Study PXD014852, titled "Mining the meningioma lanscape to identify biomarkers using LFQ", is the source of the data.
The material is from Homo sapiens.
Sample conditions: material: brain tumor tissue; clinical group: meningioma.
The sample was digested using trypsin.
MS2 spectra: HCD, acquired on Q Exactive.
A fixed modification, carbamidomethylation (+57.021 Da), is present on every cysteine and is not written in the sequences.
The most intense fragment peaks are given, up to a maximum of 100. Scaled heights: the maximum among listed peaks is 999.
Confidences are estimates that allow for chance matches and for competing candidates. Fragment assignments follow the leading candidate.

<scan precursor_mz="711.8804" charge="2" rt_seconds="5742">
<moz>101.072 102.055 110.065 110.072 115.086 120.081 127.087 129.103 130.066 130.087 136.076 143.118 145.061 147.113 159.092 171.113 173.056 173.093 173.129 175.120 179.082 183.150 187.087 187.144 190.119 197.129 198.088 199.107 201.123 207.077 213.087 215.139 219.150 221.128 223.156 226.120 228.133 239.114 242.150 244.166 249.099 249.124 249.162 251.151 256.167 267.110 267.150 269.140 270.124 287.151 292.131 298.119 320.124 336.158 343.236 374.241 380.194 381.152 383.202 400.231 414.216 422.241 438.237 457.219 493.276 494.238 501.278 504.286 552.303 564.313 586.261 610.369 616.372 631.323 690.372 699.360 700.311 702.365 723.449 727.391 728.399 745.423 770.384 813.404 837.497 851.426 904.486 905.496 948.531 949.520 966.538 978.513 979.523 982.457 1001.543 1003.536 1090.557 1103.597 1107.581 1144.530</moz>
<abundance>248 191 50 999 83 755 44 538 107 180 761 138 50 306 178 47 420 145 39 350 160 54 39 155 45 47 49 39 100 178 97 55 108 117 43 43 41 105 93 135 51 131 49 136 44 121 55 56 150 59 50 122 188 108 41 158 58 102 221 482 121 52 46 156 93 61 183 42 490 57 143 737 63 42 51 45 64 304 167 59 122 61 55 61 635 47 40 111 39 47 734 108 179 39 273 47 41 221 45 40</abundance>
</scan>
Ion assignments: 175.12: y(1) +R; 400.23: y(3) +PQ; 610.37: y(5) +PI; 723.45: y(6) +L; 837.50: y(7) +N; 966.54: y(8) +E; 1103.60: y(9) +H; 552.30: y(9)^2; 207.08: b(1) +(carb)-Y; 457.22: b(3) +LH; 586.26: b(4) +E; 700.31: b(5) +N; 383.20: y(3)-17; 948.53: y(8)-18; 949.52: y(8)-17; 179.08: a(1); 223.16: internal-LH-28; 226.12: internal-PQ; 228.13: internal-NL; 239.11: internal-HE-28; 249.10: internal-HE-18; 251.15: internal-LH; 267.11: internal-HE; 380.19: internal-LHE; 381.15: internal-HEN; 494.24: internal-LHEN; 101.07: imm. Q; 102.06: imm. E; 110.07: imm. H; 136.08: imm. Y
Shortlist:
- (carb)-YLHENLPIPQR: probable
PTMs: carbamylation on the N-terminus | Calculated monoisotopic mass: 1421.7415 Da | Precursor mass error: +3.3 ppm | Explained intensity: 50% | Backbone bonds with an ion: 8 of 10 | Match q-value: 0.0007 | Observed mass: 1421.746 Da | Residues the ladder does not order: P7-I8, P9-Q10